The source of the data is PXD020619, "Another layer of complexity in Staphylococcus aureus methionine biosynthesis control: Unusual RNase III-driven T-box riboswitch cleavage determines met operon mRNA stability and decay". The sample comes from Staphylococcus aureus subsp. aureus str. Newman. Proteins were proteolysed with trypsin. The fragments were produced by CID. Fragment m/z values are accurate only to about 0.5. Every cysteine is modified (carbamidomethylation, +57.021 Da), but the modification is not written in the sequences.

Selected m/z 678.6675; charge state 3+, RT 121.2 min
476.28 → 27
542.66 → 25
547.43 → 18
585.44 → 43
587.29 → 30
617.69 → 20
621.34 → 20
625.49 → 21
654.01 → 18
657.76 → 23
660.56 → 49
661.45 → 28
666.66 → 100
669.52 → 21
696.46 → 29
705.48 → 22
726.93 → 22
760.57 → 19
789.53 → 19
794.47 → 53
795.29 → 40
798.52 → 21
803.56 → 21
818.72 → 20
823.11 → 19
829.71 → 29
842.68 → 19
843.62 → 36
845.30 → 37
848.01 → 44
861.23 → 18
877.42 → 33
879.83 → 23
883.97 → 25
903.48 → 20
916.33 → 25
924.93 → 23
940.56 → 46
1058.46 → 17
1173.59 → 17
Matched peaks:
mz,ion
625.49,y5
696.46,y6 +A
843.62,y7 +F
845.30,b8
705.48,b14^2
883.97,b17^2 +DEL
940.56,b18^2 +I
1173.59,b12-H2O
587.29,b12-H2O^2
Possible peptides:
  LMDGAEEVSTSAFADELIK[Label:13C(6)15N(2)] (high, 90%)
PTMs: a heavy SILAC label on K19 | Precursor error: +2.6 ppm | Cleavages seen: 6 of 18 | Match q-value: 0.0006 | Species: Staphylococcus aureus